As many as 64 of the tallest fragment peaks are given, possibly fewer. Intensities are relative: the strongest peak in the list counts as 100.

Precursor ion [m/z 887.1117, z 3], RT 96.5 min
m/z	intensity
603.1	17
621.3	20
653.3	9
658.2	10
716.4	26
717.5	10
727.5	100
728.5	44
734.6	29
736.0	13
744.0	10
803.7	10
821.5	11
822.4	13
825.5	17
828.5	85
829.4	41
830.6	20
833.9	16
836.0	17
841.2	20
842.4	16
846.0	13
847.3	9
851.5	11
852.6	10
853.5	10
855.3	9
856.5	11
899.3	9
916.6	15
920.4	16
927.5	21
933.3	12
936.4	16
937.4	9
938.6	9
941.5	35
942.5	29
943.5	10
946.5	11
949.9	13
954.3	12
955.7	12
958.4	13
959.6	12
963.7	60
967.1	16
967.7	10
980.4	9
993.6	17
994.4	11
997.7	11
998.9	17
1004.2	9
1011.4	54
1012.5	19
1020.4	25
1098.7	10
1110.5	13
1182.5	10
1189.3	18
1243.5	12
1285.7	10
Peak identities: y6 = 727.5, y7 +T = 828.5, y8 +L = 941.5, y12++ = 736.0, y14++ +PV = 833.9, y17++ +SDG = 963.7, b6 = 621.3, b9 +LSD = 936.4, b17++ = 916.6, b18++ +T = 967.1, b7-H2O = 716.4, b7-H2O isotope = 717.5, y6 isotope = 728.5, y7 isotope = 829.4, b9 isotope = 937.4
Candidate peptides: {"AYATDVLSDGPVDNEK(+43.01)LTPLNDLR": "40%", "anything else": "60%"}

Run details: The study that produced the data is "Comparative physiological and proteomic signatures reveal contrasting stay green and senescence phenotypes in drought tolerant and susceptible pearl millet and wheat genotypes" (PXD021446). The study's record names Triticum aestivum and [Pennisetum] glaucum subsp. monodii. SDS/phenol protein extraction, SDS-PAGE pre-fractionation, in-gel trypsin digestion; 1 µg peptides on EASY-Spray C18 50 cm column, 90 min gradient, nESI-MS/MS on LTQ Orbitrap Elite, top-20 CID data-dependent acquisition; NSAF label-free quantification. Sample conditions: extract: total protein, SDS-PAGE pre-fractionated, in-gel tryptic digest. Cleaved with trypsin. Measured on LTQ Orbitrap Elite (CID). Fragments were measured at unit resolution, so match them within 0.5 m/z.